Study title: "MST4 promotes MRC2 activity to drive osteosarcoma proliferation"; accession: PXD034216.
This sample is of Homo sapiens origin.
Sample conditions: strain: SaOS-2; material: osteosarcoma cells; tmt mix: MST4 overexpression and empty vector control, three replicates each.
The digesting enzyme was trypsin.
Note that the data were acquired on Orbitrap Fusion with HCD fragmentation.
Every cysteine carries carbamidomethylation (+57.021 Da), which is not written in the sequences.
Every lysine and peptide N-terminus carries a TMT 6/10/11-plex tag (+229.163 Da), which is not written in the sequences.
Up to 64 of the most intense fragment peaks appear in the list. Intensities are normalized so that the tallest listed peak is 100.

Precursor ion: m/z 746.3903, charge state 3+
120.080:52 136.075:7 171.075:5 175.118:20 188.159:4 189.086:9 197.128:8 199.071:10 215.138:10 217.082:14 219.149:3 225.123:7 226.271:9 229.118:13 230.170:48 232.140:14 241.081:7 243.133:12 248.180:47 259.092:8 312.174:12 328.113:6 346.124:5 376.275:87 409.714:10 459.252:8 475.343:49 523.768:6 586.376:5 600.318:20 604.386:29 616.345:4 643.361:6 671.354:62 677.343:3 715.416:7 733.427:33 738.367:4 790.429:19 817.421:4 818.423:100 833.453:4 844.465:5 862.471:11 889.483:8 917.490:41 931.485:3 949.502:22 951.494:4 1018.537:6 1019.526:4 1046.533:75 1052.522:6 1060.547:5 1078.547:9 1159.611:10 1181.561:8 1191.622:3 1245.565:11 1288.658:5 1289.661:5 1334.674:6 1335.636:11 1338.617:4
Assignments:
- y1, 376.275
- y2, 475.343
- y3, 604.386
- y4, 733.427
- y5, 862.471
- y6, 949.502
- y7, 1078.547
- y8, 1191.622
- b4, 600.318
- b5, 671.354
- b6, 818.423
- b7, 917.490
- b8, 1046.533
- b9, 1159.611
- b10, 1288.658
- y3-H2O, 586.376
- y4-H2O, 715.416
- y5-H2O, 844.465
- y6-H2O, 931.485
- a5, 643.361
- a6, 790.429
- a8, 1018.537
- internal ES-CO, 189.086
- internal ES-H2O, 199.071
- internal EL-CO, 215.138
- internal ES, 217.082
- internal EL-H2O, 225.123
- internal VE, 229.118
- internal EE-H2O, 241.081
- internal EL, 243.133
- internal EE, 259.092
- internal ESE-H2O, 328.113
- internal ESE, 346.124
- immonium F, 120.080
- tag ion, 230.170
- b10 isotope, 1289.661
Candidate peptides:
1. PSGEAFVELESEEEVK (0.99)
Monoisotopic mass: 2236.1517 Da; Mass error: -1.2 ppm; Share of listed intensity explained: 77%; Protein: Heterogeneous nuclear ribonucleoprotein H2 (HNRNPH2, P55795); Location: 53-68; Organism: Homo sapiens